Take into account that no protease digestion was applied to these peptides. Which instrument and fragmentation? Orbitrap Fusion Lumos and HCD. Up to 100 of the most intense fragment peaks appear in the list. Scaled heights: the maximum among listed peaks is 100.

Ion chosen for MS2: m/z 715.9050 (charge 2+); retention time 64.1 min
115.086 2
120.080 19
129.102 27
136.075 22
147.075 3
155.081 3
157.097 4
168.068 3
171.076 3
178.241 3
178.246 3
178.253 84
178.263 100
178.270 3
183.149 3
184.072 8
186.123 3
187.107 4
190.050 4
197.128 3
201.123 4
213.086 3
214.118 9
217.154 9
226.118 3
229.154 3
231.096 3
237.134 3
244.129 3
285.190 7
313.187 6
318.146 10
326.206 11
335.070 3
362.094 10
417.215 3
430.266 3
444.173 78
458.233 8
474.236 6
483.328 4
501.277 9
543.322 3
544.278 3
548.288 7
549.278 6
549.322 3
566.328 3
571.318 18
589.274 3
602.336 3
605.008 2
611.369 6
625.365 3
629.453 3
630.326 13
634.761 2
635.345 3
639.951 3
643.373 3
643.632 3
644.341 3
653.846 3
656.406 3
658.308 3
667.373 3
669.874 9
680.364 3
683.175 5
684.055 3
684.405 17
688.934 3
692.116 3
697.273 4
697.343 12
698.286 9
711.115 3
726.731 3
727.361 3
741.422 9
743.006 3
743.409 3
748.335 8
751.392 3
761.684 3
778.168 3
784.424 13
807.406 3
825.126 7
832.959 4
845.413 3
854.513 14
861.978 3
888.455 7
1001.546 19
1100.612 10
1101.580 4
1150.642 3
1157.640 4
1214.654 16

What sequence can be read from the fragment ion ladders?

The precursor's neutral mass is 1429.795 Da, given m/z 715.9050 and charge 2+.

b ladder from the N-terminus, baseline proton = 1.007:
b? 458.233: +457.226 = a gap (residues unknown)
b? 571.318: +113.085 = L/I
b? 684.405: +113.087 = L/I
b? 741.422: +57.017 = G
b? 854.513: +113.091 = L/I
b? 1001.546: +147.033 = M(+15.99)
b? 1100.612: +99.066 = V
b? 1157.640: +57.028 = G
b? 1214.654: +57.014 = G
Final b -> MH+ less water: 198.14 = a mass that would fit V + V

Sequence with mass gaps: <gap 457.226>LLGLM[+15.9949]VGG<gap 198.14>. Read L as L or I.

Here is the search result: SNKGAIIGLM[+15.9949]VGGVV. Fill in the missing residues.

457.226 Da is SNKGA, whose residues add up to 457.228.
198.14 Da is VV, whose residues add up to 198.137.
Calculated mass 1429.796 Da; observed 1429.795 Da.

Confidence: 0.99
Peak assignments: 184.072 [b2-18] | 217.154 [y2] | 313.187 [y4-18] | 430.266 [y5] | 458.233 [b5] | 501.277 [b10^2+] | 543.322 [a6] | 571.318 [b6] | 656.406 [a7] | 667.373 [b7-17] | 684.405 [b7] | 741.422 [b8] | 854.513 [b9] | 1001.546 [b10] | 1100.612 [b11] | 1157.640 [b12] | 1214.654 [b13]